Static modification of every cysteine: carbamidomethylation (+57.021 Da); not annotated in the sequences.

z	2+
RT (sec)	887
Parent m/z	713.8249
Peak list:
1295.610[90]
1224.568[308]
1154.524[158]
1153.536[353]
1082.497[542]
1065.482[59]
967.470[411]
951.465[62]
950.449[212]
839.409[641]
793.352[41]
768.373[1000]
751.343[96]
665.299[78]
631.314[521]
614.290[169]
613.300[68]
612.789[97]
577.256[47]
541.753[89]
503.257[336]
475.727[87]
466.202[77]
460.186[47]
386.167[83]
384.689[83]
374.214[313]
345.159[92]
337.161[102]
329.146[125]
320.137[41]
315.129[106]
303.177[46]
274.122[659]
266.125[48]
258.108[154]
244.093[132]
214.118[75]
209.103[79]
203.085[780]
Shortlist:
1. MAAADQAHQEAQR: very likely, 90%
Modified residues: none | Formula: C56H91N21O21S | Error: -4.7 ppm | Share of listed intensity explained: 94% | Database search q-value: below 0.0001 | From protein: Uncharacterized protein (LMXM_36_5340, E9ATW8) | Residues: 147-159 | Organism: Leishmania mexicana | Measured neutral mass: 1425.635 Da | Residues the ladder does not order: Q12-R13
Peak identities: b2 at 203.085; AH internal at 209.103; AAA internal at 214.118; DQ internal at 244.093; QE internal at 258.108; HQ internal at 266.125; b3 at 274.122; y2 at 303.177; ADQ internal at 315.129; QEA internal at 329.146; QAH internal at 337.161; b4 at 345.159; y3 at 374.214; y6++ at 384.689; AADQ internal at 386.167; b5 at 460.186; AHQE internal at 466.202; y8-NH3++ at 475.727; y4 at 503.257; y9++ at 541.753; y11++ at 612.789; y5-H2O at 613.300; y5-NH3 at 614.290; y5 at 631.314; y6-NH3 at 751.343; y6 at 768.373; y7 at 839.409; y8-NH3 at 950.449; y8 at 967.470; y9 at 1082.497; y10 at 1153.536; y11 at 1224.568; y12 at 1295.610

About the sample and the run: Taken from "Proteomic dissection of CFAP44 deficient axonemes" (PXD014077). Material from Leishmania mexicana MHOM/GT/2001/U1103 was analysed. Experimental condition: strain: MHOM/GT/2001/U1103 Cas9 T7; material: flagellar skeletons (axonemes) of promastigotes; genotype: parental (Cas9 T7); extract: detergent- and salt-insoluble flagellar skeleton fraction. The digesting enzyme was trypsin. Acquisition details: instrument Q Exactive, fragmentation HCD.